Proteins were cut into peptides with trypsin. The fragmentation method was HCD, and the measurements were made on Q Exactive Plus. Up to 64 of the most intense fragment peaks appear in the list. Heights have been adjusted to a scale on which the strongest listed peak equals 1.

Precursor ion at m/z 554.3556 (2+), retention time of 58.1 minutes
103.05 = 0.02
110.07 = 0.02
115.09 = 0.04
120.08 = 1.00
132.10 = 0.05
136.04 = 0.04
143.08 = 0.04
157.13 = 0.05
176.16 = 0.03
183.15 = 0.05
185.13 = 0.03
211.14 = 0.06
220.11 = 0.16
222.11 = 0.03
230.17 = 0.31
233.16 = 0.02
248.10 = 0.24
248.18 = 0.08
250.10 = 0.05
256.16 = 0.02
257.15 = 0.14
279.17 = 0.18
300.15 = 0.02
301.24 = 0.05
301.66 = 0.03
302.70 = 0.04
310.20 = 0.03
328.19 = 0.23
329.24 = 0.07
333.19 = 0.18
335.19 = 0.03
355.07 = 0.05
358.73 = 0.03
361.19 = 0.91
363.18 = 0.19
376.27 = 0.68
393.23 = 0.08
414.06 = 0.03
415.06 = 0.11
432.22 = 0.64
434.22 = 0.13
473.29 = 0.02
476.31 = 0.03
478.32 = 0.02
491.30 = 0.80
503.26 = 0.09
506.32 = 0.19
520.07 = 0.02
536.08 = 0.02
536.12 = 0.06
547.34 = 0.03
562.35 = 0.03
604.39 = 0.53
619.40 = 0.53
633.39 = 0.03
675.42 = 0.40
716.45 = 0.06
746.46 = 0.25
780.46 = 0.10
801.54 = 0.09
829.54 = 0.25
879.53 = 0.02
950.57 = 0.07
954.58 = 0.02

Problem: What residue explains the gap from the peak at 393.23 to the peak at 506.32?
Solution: Measured gap 113.09 versus residue mass 113.08: a match to leucine or isoleucine (L/I).

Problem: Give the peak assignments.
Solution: 120.08: immonium F | 619.40: b3 | 230.17: whole tag | 829.54: b5 | 506.32: b2 | 279.17: y2 | 801.54: a5 | 393.23: b1 | 716.45: b4 | 132.10: y1 | 478.32: a2

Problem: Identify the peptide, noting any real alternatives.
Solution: (+229.16)-YILPLFL (0.98)

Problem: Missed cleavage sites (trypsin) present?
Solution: None present.

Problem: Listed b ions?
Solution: b1, b2, b3, b4 and b5.

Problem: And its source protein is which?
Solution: Chromosome partitioning protein ParA (DQK91_09210, A0A6P1ZHI6), residues 214 to 220.

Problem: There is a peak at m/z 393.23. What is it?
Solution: The peak at m/z 393.23 comes from b1, that is, the first residue (Y), charge 1+.